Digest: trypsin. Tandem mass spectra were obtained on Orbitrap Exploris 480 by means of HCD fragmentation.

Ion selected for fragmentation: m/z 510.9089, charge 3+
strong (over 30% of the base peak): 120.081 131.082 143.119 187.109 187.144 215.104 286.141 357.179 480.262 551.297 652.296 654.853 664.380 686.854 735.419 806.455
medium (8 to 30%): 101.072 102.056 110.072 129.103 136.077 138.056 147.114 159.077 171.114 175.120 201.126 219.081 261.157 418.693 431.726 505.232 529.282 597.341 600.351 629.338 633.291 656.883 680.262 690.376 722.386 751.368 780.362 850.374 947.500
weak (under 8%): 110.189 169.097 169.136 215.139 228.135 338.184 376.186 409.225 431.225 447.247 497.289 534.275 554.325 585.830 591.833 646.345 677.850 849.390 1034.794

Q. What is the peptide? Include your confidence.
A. KDYPEFVFEDNK [0.99]

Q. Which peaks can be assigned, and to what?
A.
102.056: E immonium
120.081: F immonium
129.103: y1-H2O
131.082: y2^2
136.077: Y immonium
147.114: y1
261.157: y2
376.186: y3
505.232: y4
633.291: b5
652.296: y5
751.368: y6
780.362: b6

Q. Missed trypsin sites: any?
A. Missed cleavages: 1; C-terminal to K1.